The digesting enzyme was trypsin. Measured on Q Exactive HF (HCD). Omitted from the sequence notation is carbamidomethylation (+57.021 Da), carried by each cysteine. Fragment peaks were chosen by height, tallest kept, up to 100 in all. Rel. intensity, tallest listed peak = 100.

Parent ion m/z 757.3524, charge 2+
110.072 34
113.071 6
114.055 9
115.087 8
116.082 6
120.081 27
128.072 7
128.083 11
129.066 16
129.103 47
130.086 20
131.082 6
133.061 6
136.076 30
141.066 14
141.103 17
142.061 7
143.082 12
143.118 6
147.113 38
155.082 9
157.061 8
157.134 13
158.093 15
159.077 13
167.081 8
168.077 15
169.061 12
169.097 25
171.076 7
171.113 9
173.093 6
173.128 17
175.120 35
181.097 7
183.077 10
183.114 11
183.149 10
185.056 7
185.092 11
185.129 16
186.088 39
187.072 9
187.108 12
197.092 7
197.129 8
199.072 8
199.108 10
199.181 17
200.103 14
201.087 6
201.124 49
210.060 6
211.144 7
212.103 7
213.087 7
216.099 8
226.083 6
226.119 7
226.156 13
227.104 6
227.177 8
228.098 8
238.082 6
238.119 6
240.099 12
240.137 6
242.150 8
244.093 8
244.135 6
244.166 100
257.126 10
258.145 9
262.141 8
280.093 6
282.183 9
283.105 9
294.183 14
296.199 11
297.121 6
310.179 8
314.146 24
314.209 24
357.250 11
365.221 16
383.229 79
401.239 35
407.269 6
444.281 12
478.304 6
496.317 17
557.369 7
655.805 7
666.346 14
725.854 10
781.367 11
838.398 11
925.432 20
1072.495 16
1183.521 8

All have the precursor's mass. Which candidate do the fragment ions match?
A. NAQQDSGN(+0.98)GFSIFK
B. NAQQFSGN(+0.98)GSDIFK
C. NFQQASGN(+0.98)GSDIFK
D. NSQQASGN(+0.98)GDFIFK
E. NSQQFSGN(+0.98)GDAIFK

B: NAQQFSGN(+0.98)GSDIFK. For the b and y ions, the match counts are 6 for A, 10 for B, 7 for C, 3 for D and 4 for E.

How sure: 98%
Labelled peaks: imm. F = 120.08, y(1)-18 = 129.10, y(1)-17 = 130.09, y(1) = 147.11, a(2) = 158.09, b(2)-18 = 168.08, b(2)-17 = 169.06, b(2) = 186.09, y(2) = 294.18, b(3)-17 = 297.12, b(3) = 314.15, y(3) = 407.27, y(12)-18^2+ = 655.81, y(6) = 666.35, y(7) = 781.37, y(8) = 838.40, y(9) = 925.43, y(10) = 1072.50, y(11)-17 = 1183.52